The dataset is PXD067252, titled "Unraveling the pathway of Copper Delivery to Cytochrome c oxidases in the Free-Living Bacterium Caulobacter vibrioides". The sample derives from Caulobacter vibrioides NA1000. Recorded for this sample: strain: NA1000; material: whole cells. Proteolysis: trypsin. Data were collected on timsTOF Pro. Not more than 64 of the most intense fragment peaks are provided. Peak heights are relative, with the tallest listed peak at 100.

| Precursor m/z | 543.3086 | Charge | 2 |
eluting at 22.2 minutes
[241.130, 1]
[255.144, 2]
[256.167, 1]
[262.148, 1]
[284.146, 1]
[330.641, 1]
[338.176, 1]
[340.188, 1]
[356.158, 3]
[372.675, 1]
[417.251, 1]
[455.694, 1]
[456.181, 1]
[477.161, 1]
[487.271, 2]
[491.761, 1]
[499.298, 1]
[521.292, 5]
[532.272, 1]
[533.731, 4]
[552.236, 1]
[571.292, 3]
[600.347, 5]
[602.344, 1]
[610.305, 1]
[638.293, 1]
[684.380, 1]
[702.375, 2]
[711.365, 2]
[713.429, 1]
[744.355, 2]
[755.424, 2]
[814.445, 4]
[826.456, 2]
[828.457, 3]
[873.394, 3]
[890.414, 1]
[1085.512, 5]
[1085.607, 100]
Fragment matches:
241.130	b2-NH3
255.144	y2-NH3
356.158	b3-NH3
499.298	y5
600.347	y6
713.429	y7
814.445	b8
828.457	y8
1085.607	prec
Peptide call: TRDITGGLPR
Posterior probability: 90%
Runners-up: none found
Mods: none
Elemental formula: C45H80N16O15
Mass error: +3.4 ppm
Bond coverage: 5 of 9
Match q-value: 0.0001
Organism: Caulobacter vibrioides
Neutral mass: 1084.603 Da
Residues the ladder does not order: T1-R2, G6-L8, P9-R10